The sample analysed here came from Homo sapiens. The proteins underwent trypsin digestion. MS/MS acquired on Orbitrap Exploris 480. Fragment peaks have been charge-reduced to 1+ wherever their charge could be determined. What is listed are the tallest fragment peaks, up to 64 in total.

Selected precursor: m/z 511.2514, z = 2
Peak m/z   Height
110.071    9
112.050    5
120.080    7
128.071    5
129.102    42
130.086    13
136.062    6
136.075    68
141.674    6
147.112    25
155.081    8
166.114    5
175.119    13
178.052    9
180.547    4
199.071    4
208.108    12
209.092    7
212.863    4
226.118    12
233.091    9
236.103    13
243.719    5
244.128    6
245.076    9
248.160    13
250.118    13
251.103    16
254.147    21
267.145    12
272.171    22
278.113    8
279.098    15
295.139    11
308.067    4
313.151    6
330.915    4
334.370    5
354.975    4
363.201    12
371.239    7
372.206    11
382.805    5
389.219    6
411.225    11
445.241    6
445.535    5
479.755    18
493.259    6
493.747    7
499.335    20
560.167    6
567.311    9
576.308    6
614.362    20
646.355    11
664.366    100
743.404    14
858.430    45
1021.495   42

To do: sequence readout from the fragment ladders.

Precursor m/z = 511.2514, charge = 2+, neutral mass = 1020.488 Da.

y ladder, starting at 19.018 for water plus a proton, read from the C-terminus:
y1 175.119: +156.101 = R
y2 272.171: +97.052 = P
y3 371.239: +99.068 = V
y4 499.335: +128.096 = K
y5 614.362: +115.027 = D
y6 743.404: +129.042 = E
y7 858.430: +115.026 = D
Remaining mass between the last y ion and MH+: 163.07 = Y

The matching sequence is YDEDKVPR, which has a calculated mass of 1020.488 Da.

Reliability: very high, 99%
Peak identities:
* 136.075 = imm. Y
* 175.119 = y1
* 251.103 = a2
* 272.171 = y2
* 279.098 = b2
* 363.201 = y6-H2O^2
* 371.239 = y3
* 372.206 = y6^2
* 499.335 = y4
* 614.362 = y5
* 743.404 = y6
* 858.430 = y7
* 1021.495 = precursor